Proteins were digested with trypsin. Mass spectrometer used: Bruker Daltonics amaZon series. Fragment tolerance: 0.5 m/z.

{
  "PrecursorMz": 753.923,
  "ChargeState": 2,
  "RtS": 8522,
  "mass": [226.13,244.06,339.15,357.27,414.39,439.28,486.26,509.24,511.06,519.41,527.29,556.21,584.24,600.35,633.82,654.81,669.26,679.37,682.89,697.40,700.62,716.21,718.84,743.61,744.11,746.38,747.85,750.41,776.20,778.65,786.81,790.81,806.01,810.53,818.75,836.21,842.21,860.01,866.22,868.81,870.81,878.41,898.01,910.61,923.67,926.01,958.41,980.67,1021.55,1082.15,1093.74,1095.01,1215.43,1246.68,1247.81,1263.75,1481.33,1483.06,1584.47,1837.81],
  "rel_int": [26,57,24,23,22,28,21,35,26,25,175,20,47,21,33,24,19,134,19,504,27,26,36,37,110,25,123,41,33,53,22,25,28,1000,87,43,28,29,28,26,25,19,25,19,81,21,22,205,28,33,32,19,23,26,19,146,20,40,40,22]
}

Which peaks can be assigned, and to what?
357.27,y3
486.26,y4
600.35,y5
810.53,y7
923.67,y8
980.67,y9
1093.74,y10
414.39,b5
527.29,b6
584.24,b7
697.40,b8
1021.55,b11
1263.75,b13
226.13,y2-H2O
509.24,b6-H2O
679.37,b8-H2O
1246.68,b13-NH3
1247.81,b13-NH3 13C

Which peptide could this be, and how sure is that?
GVADALGIPLNEIPK, 0.99

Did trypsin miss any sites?
Zero.